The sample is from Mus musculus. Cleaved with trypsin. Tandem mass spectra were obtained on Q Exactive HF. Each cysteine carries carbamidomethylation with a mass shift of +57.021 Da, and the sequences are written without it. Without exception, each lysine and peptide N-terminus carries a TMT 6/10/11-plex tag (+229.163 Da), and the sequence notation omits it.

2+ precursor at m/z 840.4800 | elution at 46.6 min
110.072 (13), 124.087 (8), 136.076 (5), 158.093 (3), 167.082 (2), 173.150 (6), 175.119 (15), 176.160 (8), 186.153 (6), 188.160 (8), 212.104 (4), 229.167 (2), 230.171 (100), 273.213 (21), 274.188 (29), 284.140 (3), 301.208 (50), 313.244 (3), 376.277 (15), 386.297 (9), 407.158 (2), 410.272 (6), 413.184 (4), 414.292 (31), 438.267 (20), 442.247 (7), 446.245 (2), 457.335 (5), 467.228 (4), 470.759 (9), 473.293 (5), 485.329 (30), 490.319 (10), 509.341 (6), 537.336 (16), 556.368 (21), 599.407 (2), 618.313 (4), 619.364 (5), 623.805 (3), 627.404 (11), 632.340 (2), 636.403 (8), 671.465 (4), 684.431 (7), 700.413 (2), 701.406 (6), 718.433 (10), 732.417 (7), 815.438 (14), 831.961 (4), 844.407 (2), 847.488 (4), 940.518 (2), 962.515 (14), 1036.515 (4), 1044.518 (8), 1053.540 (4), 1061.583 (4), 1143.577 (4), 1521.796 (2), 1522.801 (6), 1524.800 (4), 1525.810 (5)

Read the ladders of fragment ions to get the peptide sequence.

With m/z 840.4800 and charge 2+, the precursor has a neutral mass of 1678.945 Da.

y series, C-terminal residue first, counted from water plus a proton (19.018):
y2 490.319: +471.301 = maybe K(+229.16) + N; order not shown
y3 619.364: +129.045 = E
y4 718.433: +99.069 = V
y? 1053.540: +335.107 = a gap that this step does not resolve
Intact peptide (MH+) less the final y ion: 626.41 = a gap that this step does not resolve

The b series is read from the N-terminus and starts from a proton (1.007):
b1 301.208: +300.201 = A with the terminal +229.16
b2 414.292: +113.084 = L/I
b3 485.329: +71.037 = A
b4 556.368: +71.039 = A
b5 627.404: +71.036 = A
b6 684.431: +57.027 = G
b7 847.488: +163.057 = Y
b8 962.515: +115.027 = D
b9 1061.583: +99.068 = V
MH+ - H2O - last b ion: 600.36 = a gap that this step does not resolve

Reading, N- to C-terminus: ALAAAGYDVE[471.301] (unresolved stretches are given as masses). I and L are not distinguished.

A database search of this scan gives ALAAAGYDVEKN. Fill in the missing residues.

471.301: K[+229.1629]N, 471.301 by calculation
Total: 1678.930 Da calculated, 1678.945 Da from the precursor.

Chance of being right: 99%
Identified fragments: 136.076 [Y immonium], 230.171 [intact tag], 273.213 [a1], 301.208 [b1], 386.297 [a2], 407.158 [int. AGYD], 414.292 [b2], 457.335 [a3], 473.293 [y2-NH3], 485.329 [b3], 490.319 [y2], 556.368 [b4], 599.407 [a5], 619.364 [y3], 627.404 [b5], 684.431 [b6], 700.413 [y4-H2O], 701.406 [y4-NH3], 718.433 [y4], 831.961 [p-NH3(2+)], 847.488 [b7], 962.515 [b8], 1036.515 [y7-NH3], 1053.540 [y7], 1061.583 [b9]